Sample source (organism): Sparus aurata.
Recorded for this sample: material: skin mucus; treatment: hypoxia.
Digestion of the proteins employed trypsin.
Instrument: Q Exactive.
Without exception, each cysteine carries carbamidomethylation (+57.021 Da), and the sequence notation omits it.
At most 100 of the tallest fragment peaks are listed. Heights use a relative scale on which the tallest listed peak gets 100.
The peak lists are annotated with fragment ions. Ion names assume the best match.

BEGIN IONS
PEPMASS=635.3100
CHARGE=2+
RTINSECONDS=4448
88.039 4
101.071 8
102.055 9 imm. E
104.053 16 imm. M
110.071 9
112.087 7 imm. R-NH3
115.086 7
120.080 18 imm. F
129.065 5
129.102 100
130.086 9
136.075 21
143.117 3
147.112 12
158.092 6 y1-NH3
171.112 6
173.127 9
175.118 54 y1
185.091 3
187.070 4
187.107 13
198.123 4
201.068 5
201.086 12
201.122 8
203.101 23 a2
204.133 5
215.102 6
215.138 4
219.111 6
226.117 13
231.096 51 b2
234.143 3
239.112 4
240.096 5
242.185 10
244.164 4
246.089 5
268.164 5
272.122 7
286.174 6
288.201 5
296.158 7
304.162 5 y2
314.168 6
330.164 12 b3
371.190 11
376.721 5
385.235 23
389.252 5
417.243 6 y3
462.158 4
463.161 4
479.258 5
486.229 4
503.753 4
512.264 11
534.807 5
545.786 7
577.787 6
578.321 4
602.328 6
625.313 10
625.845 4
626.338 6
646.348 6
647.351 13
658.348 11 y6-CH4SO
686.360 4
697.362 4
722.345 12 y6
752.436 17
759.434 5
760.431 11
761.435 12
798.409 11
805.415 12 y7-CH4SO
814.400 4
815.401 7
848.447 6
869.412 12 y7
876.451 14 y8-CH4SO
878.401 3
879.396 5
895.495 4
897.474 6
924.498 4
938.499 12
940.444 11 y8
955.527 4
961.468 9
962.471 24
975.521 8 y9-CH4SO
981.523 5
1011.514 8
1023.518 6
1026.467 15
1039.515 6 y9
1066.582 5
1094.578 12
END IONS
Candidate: TEVAFGTM(+15.99)LER - 0.99
Mods: oxidation on M8
Theoretical neutral mass: 1268.6071 Da
Error: -1.3 ppm
Share of listed intensity explained: 30%
Backbone bonds with an ion: 7 of 10
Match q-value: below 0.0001
Protein match: Complement C1q-like protein 4 (LOC115589657, A0A671VTN4)